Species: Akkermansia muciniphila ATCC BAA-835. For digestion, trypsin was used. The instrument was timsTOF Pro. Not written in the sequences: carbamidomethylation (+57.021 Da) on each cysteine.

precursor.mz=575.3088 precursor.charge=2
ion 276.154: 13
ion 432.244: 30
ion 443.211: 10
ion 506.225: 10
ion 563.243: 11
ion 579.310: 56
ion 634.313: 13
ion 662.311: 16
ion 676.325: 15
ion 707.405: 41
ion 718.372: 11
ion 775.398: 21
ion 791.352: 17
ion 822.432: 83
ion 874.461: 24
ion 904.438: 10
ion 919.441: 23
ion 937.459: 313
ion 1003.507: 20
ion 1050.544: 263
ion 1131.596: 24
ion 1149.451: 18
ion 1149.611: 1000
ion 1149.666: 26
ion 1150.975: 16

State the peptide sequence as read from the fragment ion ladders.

The neutral mass of the precursor (m/z 575.3088, 2+) is 1148.603 Da.

y series | from C-terminus | start H2O + H+ (19.018):
y2 276.154: +257.136 = a gap that fits A + W, or E + K, or R + T (order open)
y? 432.244: +156.090 = a gap that fits R, or G + V (order open)
y? 579.310: +147.066 = F
y? 707.405: +128.095 = K
y? 822.432: +115.027 = D
y? 937.459: +115.027 = D
y? 1050.544: +113.085 = L/I
Whole peptide (MH+) minus the last y ion: 99.07 = V

From a start of one proton (1.007), the b ions read from the N-terminal end:
b? 443.211: +442.204 = an open gap
b? 718.372: +275.161 = a gap that fits F + K (order open)
b? 775.398: +57.026 = G
b? 874.461: +99.063 = V
b? 1003.507: +129.046 = E
Delta (MH+ - H2O - last b): 128.09 = K

VLDDKFGVEK matches; calculated mass 1148.608 Da. The masses do not tell L from I, so that choice is not read from the ladders.

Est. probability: 99%
Fragment ions: 1149.61 -> prec; 937.46 -> y8; 1050.54 -> y9; 822.43 -> y7; 579.31 -> y5; 707.41 -> y6; 432.24 -> y4; 874.46 -> b8; 919.44 -> y8-H2O; 775.40 -> b7; 1003.51 -> b9; 276.15 -> y2; 718.37 -> b6; 443.21 -> b4; 506.23 -> int. DDKF